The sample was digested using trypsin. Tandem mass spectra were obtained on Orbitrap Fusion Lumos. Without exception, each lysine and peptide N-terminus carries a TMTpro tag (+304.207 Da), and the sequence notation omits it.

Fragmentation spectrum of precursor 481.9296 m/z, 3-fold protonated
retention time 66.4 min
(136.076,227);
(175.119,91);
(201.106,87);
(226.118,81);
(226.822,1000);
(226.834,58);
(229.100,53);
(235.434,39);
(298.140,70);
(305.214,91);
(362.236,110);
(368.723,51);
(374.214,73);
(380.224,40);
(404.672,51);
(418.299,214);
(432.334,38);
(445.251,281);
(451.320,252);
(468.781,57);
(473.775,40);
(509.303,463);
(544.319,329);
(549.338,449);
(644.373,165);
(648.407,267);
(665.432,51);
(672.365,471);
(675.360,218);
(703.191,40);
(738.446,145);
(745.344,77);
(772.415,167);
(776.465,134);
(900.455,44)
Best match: GFYPMVAAQR
Probability: 99%
Competing matches: nothing close
Mods: only the fixed ones | Calculated monoisotopic mass: 1442.7665 Da | Mass error: +0.3 ppm | Share of listed intensity explained: 48% | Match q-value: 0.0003 | Precursor neutral mass: 1442.767 Da
Assignments: 136.076 (imm(Y)), 175.119 (y1), 201.106 (int(PM-28)), 229.100 (int(PM)), 305.214 (tag ion), 362.236 (b1), 374.214 (y3), 445.251 (y4), 509.303 (b2), 544.319 (y5), 644.373 (a3), 672.365 (b3), 675.360 (y6), 772.415 (y7), 900.455 (b5)